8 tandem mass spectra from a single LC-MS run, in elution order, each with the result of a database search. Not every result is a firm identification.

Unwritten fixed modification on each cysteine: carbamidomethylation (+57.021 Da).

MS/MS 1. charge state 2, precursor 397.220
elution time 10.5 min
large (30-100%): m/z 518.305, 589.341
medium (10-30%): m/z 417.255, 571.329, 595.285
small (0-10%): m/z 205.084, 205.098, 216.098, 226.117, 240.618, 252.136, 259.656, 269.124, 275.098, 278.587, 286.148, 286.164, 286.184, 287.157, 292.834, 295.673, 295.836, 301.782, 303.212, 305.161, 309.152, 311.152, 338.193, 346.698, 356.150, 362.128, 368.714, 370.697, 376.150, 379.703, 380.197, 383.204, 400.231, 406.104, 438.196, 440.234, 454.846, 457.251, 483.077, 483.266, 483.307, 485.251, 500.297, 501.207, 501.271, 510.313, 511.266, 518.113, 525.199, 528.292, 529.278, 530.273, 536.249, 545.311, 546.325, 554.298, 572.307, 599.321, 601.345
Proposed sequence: GFATNKR
Est. probability: 0.99
Alternatives: none
Annotation: y(2) 303.212, y(3) 417.255, y(4) 518.305, y(4)²⁺ 259.656, y(5) 589.341, y(6)²⁺ 368.714, b(2) 205.098, y(2)-NH3 286.184, y(3)-NH3 400.231, y(4)-H2O 500.297, y(4)-NH3 501.271, y(5)-H2O 571.329, y(5)-NH3 572.307, y(5)-H2O²⁺ 286.164, TN internal 216.098

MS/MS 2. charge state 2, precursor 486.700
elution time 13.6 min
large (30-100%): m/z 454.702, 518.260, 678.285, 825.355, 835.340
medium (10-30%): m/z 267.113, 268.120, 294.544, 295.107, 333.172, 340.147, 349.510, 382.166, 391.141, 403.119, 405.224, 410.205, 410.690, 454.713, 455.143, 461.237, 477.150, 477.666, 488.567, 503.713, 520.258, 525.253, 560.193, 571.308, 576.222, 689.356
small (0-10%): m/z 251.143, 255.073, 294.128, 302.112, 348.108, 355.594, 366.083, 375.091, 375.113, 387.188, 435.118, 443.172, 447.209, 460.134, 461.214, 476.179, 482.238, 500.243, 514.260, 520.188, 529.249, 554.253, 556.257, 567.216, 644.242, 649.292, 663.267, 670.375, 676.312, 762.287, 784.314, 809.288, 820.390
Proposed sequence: M[Oxidation]FCGGAGEK
Est. probability: 0.99
Alternatives: none
Annotation: y(3) 333.172, y(5) 461.237, y(6) 518.260, y(7) 678.285, y(8) 825.355, b(2) 295.107, b(3) 455.143, y(4)-NH3 387.188, y(6)-H2O 500.243, b(3)-CH4SO 391.141, b(6)-CH4SO 576.222, b(8)-CH4SO 762.287, a(2) 267.113, p-CH4SO²⁺ 454.702

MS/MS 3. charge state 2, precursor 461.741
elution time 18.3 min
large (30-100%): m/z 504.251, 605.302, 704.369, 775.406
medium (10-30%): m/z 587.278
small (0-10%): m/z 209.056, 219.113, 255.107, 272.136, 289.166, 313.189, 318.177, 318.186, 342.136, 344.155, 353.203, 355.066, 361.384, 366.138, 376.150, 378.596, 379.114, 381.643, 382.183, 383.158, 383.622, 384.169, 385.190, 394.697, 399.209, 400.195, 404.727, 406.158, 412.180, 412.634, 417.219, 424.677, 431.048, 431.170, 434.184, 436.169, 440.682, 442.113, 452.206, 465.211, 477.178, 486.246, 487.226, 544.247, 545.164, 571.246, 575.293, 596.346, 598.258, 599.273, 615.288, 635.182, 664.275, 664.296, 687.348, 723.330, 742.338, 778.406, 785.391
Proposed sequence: FAVTSQNR
Est. probability: 0.99
Alternatives: none
Annotation: y(2) 289.166, y(3) 417.219, y(4) 504.251, y(5) 605.302, y(6) 704.369, y(7) 775.406, b(2) 219.113, b(3) 318.177, y(2)-NH3 272.136, y(3)-H2O 399.209, y(3)-NH3 400.195, y(4)-H2O 486.246, y(4)-NH3 487.226, y(6)-NH3 687.348

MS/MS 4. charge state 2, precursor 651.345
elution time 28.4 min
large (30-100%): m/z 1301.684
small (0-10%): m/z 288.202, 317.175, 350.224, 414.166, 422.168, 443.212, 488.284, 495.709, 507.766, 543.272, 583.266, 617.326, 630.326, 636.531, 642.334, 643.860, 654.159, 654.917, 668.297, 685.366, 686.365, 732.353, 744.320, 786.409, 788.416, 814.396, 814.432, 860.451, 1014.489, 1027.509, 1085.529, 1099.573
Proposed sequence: KAEREAEEAIR
Est. probability: 0.90
Alternatives: none
Annotation: y(2) 288.202, y(4) 488.284, y(5) 617.326, b(6) 685.366, b(7) 814.396, b(9) 1014.489, y(9)-NH3 1085.529, y(9)-NH3²⁺ 543.272, a(7) 786.409, p-H2O²⁺ 642.334, p 1301.684

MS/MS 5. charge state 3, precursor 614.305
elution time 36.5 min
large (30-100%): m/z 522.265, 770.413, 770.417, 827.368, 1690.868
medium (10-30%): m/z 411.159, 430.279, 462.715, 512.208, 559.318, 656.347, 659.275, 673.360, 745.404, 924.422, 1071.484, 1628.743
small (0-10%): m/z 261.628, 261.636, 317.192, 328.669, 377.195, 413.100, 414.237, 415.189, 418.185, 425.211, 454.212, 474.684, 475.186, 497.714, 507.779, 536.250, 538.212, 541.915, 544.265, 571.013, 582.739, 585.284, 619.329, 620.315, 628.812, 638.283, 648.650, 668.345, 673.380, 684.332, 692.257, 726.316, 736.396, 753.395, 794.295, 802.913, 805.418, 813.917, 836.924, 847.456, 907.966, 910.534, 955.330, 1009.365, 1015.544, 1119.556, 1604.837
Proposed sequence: LQTAEAREAFMAFAER
Est. probability: 0.30
Alternatives: VQLEDEARHTREAMR, 0.05; anything else, 0.65
Another sequence also explains some of the peaks.
Annotation (first sequence): y(4) 522.265, y(4)²⁺ 261.636, y(9) 1071.484, y(9)²⁺ 536.250, b(4) 414.237, b(7) 770.417, y(8)-H2O 924.422, y(8)-H2O²⁺ 462.715, b(7)-NH3 753.395, b(7)-NH3²⁺ 377.195

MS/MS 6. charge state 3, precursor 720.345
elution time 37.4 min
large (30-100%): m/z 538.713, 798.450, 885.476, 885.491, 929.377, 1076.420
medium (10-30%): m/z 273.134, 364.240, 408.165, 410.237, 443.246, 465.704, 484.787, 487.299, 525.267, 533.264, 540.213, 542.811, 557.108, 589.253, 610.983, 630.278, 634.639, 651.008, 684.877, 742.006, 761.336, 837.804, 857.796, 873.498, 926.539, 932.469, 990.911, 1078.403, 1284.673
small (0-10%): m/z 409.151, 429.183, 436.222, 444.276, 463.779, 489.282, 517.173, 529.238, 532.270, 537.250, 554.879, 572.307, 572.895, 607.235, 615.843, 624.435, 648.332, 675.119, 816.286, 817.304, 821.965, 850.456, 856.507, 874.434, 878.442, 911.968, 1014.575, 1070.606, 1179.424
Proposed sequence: HYPMGDDLM[Oxidation]VVSPDVGGVVR
Est. probability: 0.90
Alternatives: none
Annotation: y(5) 487.299, y(8) 798.450, y(9) 885.476, y(9)²⁺ 443.246, b(7) 816.286, b(8) 929.377, b(9) 1076.420, b(9)²⁺ 538.713, a(2) 273.134, PDVGGV internal 525.267

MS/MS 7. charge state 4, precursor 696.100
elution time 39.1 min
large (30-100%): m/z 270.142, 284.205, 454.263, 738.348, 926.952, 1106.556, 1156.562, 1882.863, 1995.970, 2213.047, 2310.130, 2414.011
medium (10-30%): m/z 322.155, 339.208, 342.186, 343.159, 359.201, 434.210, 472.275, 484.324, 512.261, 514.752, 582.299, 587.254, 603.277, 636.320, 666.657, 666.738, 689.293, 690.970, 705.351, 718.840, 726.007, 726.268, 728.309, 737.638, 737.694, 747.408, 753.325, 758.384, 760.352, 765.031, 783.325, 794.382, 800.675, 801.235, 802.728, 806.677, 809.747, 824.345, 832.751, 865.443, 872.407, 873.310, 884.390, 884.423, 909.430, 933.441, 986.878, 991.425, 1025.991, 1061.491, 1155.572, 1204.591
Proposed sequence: STVAIVTNIDAEHLDHWGDFDAVKK
Est. probability: 0.60
Alternatives: anything else, 0.40
Annotation: y(15)²⁺ 884.423, y(16) 1882.863, y(17) 1995.970, y(19)³⁺ 737.694, y(20) 2310.130, y(20)²⁺ 1155.572, b(4) 359.201, b(5) 472.275, b(22)²⁺ 1204.591, y(16)-NH3²⁺ 933.441, b(3)-H2O 270.142, b(5)-H2O 454.263

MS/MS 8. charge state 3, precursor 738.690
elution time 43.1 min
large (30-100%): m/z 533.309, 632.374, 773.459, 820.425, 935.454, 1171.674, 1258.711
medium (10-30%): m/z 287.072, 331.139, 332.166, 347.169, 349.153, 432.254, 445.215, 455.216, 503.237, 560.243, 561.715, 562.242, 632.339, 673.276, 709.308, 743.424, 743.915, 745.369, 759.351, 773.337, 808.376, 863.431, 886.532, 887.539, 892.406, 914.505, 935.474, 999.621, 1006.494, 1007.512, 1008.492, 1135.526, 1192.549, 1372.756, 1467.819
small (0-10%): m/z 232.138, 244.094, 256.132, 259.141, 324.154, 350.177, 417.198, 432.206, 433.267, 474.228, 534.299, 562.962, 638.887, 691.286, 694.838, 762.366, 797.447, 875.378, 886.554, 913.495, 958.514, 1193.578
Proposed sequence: NSFAASMVTLGEADGMVTGVTR
Est. probability: 0.99
Alternatives: none
Annotation: y(4) 432.254, y(5) 533.309, y(6) 632.374, y(8) 820.425, y(9) 935.454, y(10) 1006.494, y(11) 1135.526, y(12) 1192.549, b(3) 349.153, b(7) 709.308, b(8) 808.376, y(2)-NH3 259.141, y(14)-H2O²⁺ 694.838, b(3)-H2O 331.139, b(6)-H2O 560.243, b(7)-H2O 691.286, ADG internal 244.094

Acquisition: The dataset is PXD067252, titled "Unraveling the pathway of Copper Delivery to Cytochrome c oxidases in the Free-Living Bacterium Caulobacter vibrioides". In terms of species, the sample is from Caulobacter vibrioides NA1000. Sample details: strain: NA1000; material: whole cells. The peptides come from proteins digested with trypsin. The instrument was timsTOF Pro.